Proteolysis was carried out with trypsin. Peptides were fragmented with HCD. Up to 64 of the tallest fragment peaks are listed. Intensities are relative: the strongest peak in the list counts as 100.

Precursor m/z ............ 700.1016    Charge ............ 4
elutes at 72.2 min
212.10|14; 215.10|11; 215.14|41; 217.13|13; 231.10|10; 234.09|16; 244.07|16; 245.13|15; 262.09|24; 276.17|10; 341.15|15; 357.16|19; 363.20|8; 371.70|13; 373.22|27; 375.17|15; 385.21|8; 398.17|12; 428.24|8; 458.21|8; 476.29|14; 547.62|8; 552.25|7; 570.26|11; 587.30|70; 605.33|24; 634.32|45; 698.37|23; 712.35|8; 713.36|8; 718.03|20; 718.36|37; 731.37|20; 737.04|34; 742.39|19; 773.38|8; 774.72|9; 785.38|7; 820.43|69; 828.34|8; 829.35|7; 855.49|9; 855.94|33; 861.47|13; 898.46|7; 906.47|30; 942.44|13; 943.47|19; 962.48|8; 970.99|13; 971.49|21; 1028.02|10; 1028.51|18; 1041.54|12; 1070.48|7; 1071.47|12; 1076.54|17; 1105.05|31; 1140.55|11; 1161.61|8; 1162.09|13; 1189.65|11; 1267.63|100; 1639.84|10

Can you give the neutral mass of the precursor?
The value is 2796.377 Da, the product of (m/z − 1.00728) and 4.

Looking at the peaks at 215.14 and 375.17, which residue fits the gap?
They sit 160.03 apart, and that matches cysteine (C) with carbamidomethylation (residue mass 160.03).

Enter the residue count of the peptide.
25 residues long.

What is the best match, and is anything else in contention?
TLC[Carbamidomethyl]TLGPNETAPFKPEGELHELSTR
Estimated probability: 99%

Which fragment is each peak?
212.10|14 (int(PN)); 215.10|11 (?); 215.14|41 (b2); 217.13|13 (int(PF-CO)); 231.10|10 (int(ET)); 234.09|16 (int(C[Carbamidomethyl]T-CO)); 244.07|16 (?); 245.13|15 (int(PF)); 262.09|24 (int(C[Carbamidomethyl]T)); 276.17|10 (y2); 341.15|15 (int(PNE)); 357.16|19 (b3-H2O); 363.20|8 (y3); 371.70|13 (y6^2); 373.22|27 (int(PFK)); 375.17|15 (b3); 385.21|8 (?); 398.17|12 (int(GPNE)); 428.24|8 (y7^2); 458.21|8 (b4-H2O); 476.29|14 (y4); 547.62|8 (?); 552.25|7 (?); 570.26|11 (?); 587.30|70 (?); 605.33|24 (y5); 634.32|45 (y11^2); 698.37|23 (y12^2); 712.35|8 (?); 713.36|8 (?); 718.03|20 (y19^3); 718.36|37 (y19^3 M+1); 731.37|20 (?); 737.04|34 (y20^3); 742.39|19 (y6); 773.38|8 (?); 774.72|9 (y21^3); 785.38|7 (?); 820.43|69 (y14^2); 828.34|8 (?); 829.35|7 (?); 855.49|9 (?); 855.94|33 (y15^2); 861.47|13 (?); 898.46|7 (?); 906.47|30 (y16^2); 942.44|13 (?); 943.47|19 (?); 962.48|8 (y17-NH3^2); 970.99|13 (y17^2); 971.49|21 (y17^2 M+1); 1028.02|10 (y18^2); 1028.51|18 (b19^2); 1041.54|12 (y9); 1070.48|7 (b10-NH3); 1071.47|12 (?); 1076.54|17 (y19^2); 1105.05|31 (y20^2); 1140.55|11 (b11-H2O); 1161.61|8 (y21^2); 1162.09|13 (?); 1189.65|11 (?); 1267.63|100 (y11); 1639.84|10 (y14)

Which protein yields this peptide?
Neurobeachin-like protein 2 (NBEAL2, Q6ZNJ1), residues 820 to 844.